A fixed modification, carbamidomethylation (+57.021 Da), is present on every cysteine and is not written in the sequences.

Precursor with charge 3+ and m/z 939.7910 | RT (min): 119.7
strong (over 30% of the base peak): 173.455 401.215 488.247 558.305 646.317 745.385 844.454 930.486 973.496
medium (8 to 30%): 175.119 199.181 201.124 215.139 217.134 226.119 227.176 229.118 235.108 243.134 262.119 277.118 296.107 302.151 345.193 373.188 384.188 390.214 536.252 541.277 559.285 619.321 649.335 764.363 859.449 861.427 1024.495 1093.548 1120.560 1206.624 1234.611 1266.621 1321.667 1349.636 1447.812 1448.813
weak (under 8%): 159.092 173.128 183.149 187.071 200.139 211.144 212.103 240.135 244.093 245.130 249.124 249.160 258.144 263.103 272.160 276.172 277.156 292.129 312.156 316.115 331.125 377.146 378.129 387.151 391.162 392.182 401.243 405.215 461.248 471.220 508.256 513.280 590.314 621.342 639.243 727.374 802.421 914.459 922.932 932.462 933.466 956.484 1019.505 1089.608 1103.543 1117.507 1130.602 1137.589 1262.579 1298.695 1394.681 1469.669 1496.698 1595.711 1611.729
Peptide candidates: {"KFNPAPFGAYLDFDNFEVVSASPER": "99%"}
Molecular formula: C131H185N31O39 | Precursor error: +2.3 ppm | Intensity explained: 69% | From protein: Anthranilate synthase component 1 (pabB, D5RFM2) | Protein's organism: Fusobacterium nucleatum
What each peak is: 175.119 (y(1)), 201.124 (int(LD-CO)), 212.103 (int(NP)), 217.134 (int(PF-CO)), 229.118 (int(LD)), 235.108 (int(AY)), 240.135 (int(VSA-H2O)), 245.130 (int(PF)), 249.124 (int(FE-CO)), 249.160 (int(YL-CO)), 258.144 (int(VSA)), 262.119 (int(FN)), 263.103 (int(DF)), 276.172 (b(2)), 277.118 (int(FE)), 277.156 (int(YL)), 292.129 (int(GAY)), 302.151 (int(PFG)), 373.188 (b(3)-NH3), 377.146 (int(FDN)), 378.129 (int(DFD)), 384.188 (y(3)-NH3), 390.214 (b(3)), 391.162 (int(NFE)), 392.182 (int(YLD)), 401.215 (y(3)), 405.215 (int(GAYL)), 471.220 (y(4)-NH3), 488.247 (y(4)), 536.252 (int(PFGAY)), 541.277 (b(5)-NH3), 558.305 (b(5)), 559.285 (y(5)), 646.317 (y(6)), 649.335 (int(PFGAYL)), 727.374 (y(7)-H2O), 745.385 (y(7)), 802.421 (b(7)), 844.454 (y(8)), 859.449 (b(8)), 922.932 (b(16)(2+)), 930.486 (b(9)), 973.496 (y(9)), 1093.548 (b(10)), 1103.543 (y(10)-NH3), 1120.560 (y(10)), 1206.624 (b(11)), 1234.611 (y(11)), 1321.667 (b(12)), 1349.636 (y(12)), 1496.698 (y(13)), 1611.729 (y(14))

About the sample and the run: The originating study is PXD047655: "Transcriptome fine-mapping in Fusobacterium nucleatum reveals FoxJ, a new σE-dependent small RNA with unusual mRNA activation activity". Sample origin: Fusobacterium nucleatum subsp. nucleatum ATCC 23726. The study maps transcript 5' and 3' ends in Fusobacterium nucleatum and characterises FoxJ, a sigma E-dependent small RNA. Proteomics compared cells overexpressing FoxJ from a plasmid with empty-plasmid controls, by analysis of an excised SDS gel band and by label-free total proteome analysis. Sample details: strain: ATCC 23726; material: cells; genome: NZ_CP028109.1. Digestion: trypsin. Recorded with HCD fragmentation (instrument: Orbitrap Fusion).